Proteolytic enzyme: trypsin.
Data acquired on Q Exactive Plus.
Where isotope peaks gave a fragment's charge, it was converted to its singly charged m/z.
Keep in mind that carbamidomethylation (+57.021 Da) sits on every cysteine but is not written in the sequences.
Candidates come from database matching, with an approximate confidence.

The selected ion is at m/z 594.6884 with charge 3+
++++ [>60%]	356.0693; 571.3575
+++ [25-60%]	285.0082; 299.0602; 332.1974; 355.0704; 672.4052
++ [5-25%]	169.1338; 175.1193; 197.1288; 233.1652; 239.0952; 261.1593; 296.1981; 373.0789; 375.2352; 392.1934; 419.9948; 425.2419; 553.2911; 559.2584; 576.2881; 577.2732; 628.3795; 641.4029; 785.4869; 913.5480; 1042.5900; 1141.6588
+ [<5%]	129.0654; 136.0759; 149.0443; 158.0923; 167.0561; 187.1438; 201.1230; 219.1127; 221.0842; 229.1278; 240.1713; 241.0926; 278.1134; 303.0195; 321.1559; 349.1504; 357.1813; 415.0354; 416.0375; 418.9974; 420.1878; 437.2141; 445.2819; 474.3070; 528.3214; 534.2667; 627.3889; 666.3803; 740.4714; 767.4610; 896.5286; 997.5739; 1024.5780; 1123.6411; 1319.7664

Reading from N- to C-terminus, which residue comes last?
It is arginine (R).

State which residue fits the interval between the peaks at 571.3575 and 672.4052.
Difference 101.0477, in line with threonine (T) (residue mass 101.0477).

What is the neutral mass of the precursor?
1781.043 Da, where the mass equals 3 times (m/z − 1.00728).

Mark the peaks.
y1+ +R 175.1193; y3+ +LS 375.2352; y4+ +V 474.3070; y5+ +P 571.3575; y6+ +T 672.4052; y7+ +L 785.4869; y8+ +Q 913.5480; y9+ +E 1042.5900; y10+ +V 1141.6588; b2+ +IF 261.1593; b3+ +A 332.1974; b4+ +L 445.2819; b6+ +PV 641.4029; b7+ +V 740.4714; b9+ +EQ 997.5739; y1-NH3+ 158.0923; y8-NH3+ 896.5286; y9-H2O+ 1024.5780; y10-H2O+ 1123.6411; y12-H2O+ 1319.7664; a2+ 233.1652; internal PV-CO 169.1338; internal PV 197.1288; internal LS 201.1230; internal FA 219.1127; internal PVV 296.1981; internal VEQ 357.1813; internal PVVE 425.2419; internal PVVEQ 553.2911; internal PVVEQL 666.3803

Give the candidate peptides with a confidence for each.
IFALPVVEQLTPVLSR (99%)

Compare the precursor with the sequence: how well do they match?
Error in ppm: -1.0 (calculated m/z 594.6890).

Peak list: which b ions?
b2, b3, b4, b6, b7 and b9.